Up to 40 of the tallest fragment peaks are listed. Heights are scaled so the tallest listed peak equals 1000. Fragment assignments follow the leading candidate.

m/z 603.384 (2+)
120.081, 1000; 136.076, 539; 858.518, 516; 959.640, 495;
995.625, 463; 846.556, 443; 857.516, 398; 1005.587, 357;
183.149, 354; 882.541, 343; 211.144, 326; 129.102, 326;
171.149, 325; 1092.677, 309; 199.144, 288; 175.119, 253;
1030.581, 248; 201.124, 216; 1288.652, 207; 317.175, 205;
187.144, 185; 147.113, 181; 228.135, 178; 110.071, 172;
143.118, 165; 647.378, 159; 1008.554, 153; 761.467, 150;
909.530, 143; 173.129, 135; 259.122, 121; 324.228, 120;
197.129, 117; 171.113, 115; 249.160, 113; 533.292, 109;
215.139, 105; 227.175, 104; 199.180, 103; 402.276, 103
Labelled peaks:
ion	m/z
y8	882.541
y9 +I	995.625
y10 +P	1092.677
b2 +LP	211.144
b3 +I	324.228
b7++	402.276
b9 +VG	959.640
a2	183.149
Call: LPILRPLVGLD (99%)
Modifications: none | Chemical formula: C57H100N14O14 | Calculated mass: 1204.7543 Da | Explained intensity: 24% | Backbone bonds with an ion: 5 of 10 | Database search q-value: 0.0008 | Specificity: one end was not made by the enzyme

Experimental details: Enzymatic digestion was performed using trypsin. Acquisition instrument: Orbitrap Exploris 480.